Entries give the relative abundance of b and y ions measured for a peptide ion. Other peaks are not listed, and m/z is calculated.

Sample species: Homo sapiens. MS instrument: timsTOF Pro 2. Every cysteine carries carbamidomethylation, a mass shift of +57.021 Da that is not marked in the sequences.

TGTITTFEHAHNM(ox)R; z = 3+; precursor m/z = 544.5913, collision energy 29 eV
260.124 32 b3
391.180 25 y6++
436.197 13 y3
455.701 27 y7++
474.256 18 b5
529.235 37 y8++
573.256 22 y4
579.759 21 y9++
598.788 28 b11++
630.283 100 y10++
644.293 5 y5
686.825 49 y11++
737.349 39 y12++
765.860 23 y13++
781.352 13 y6
910.395 10 y7
1057.463 20 y8
1158.511 7 y9
1196.569 14 b11

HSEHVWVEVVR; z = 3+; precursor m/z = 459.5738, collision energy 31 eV
225.098 57 b2
354.141 87 b3
373.256 52 y3
388.677 66 b6++
438.212 41 b7++
491.200 100 b4
502.298 62 y4
502.733 63 b8++
590.268 40 b5
601.367 92 y5
620.328 32 y10++
776.347 39 b6
787.446 81 y6
886.515 45 y7
1023.573 34 y8

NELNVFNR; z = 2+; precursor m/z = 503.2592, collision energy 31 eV
357.177 100 b3
436.230 63 y3
535.299 51 y4
649.342 56 y5
762.426 91 y6
891.468 10 y7

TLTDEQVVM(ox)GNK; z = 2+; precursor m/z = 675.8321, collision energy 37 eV
431.214 36 b4
465.213 86 y4
564.281 35 y5
663.349 84 y6
688.315 31 b6
791.408 69 y7
920.451 13 y8
1035.478 100 y9
1136.525 65 y10
1204.551 86 b11

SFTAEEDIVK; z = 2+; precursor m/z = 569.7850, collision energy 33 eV
359.265 89 y3
474.292 64 y4
732.377 30 y6
803.415 38 y7
904.462 100 y8

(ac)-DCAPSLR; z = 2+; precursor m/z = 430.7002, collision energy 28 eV
288.203 78 y2
375.235 43 y3
472.288 65 y4
486.165 100 b4
686.281 40 b6

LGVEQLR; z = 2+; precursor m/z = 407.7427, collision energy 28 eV
270.181 21 b3
288.203 30 y2
399.224 32 b4
416.262 22 y3
527.282 16 b5
545.304 54 y4
644.373 34 y5
701.394 100 y6

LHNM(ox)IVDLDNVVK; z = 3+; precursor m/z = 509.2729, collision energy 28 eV
251.150 50 b2
365.193 27 b3
459.293 50 y4
512.229 64 b4
574.320 40 y5
625.313 100 b5
687.404 26 y6
724.381 13 b6
802.430 67 y7
839.408 24 b7
901.499 47 y8

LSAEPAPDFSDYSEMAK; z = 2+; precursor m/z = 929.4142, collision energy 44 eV
201.123 59 b2
401.203 52 b4
498.256 24 b5
565.265 65 y5
569.293 61 b6
728.328 44 y6
781.373 100 b8
843.355 29 y7
928.441 21 b9
930.387 92 y8
1192.483 42 y10
1289.535 60 y11
1293.563 72 b12
1360.573 53 y12
1457.625 62 y13
1509.638 50 b14

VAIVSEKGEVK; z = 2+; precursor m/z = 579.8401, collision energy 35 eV
246.181 37 y2
284.197 47 b3
383.265 54 b4
432.245 26 y4
560.340 25 y5
599.340 38 b6
689.383 53 y6
776.415 85 y7
875.483 42 y8
913.499 49 b9
988.567 100 y9
1012.567 56 b10
1059.604 34 y10

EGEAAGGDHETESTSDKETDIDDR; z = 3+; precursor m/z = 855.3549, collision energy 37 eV
290.146 29 y2
458.188 58 b5
496.238 32 y8++
518.257 22 y4
553.752 37 y9++
633.284 57 y5
647.792 100 y11++
687.258 34 b8
734.332 38 y6
755.829 36 y13++
824.317 22 b9
863.374 47 y7
870.874 44 y15++
939.403 38 y16++
991.469 32 y8
1023.904 36 b20++
1025.428 32 y18++
1053.938 75 y19++
1054.407 12 b11
1089.457 13 y20++
1106.496 26 y9
1124.975 25 y21++
1137.959 42 b22++
1270.482 15 b13
1573.589 39 b16

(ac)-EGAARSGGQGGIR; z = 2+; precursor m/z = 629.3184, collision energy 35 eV
229.082 6 b2
345.224 10 y3
527.257 7 b5
587.326 11 y6
614.289 23 b6
644.347 56 y7
671.311 4 b7
731.379 100 y8
913.412 6 b10
1029.555 3 y11
1083.518 4 b12

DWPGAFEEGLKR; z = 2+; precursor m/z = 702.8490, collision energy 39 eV
416.298 85 y3
527.225 80 b5
674.293 36 b6
731.405 94 y6
878.473 100 y7
949.510 80 y8
1006.532 52 y9
1103.584 100 y10

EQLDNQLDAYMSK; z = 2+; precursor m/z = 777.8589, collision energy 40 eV
365.185 69 y3
371.193 45 b3
486.219 52 b4
528.249 41 y4
599.286 39 y5
600.262 53 b5
714.313 100 y6
728.321 5 b6
827.397 39 y7
841.405 26 b7
955.455 70 y8
956.432 27 b8
1027.469 38 b9
1069.498 11 y9
1184.525 43 y10
1297.609 52 y11
1408.605 34 b12
1425.668 29 y12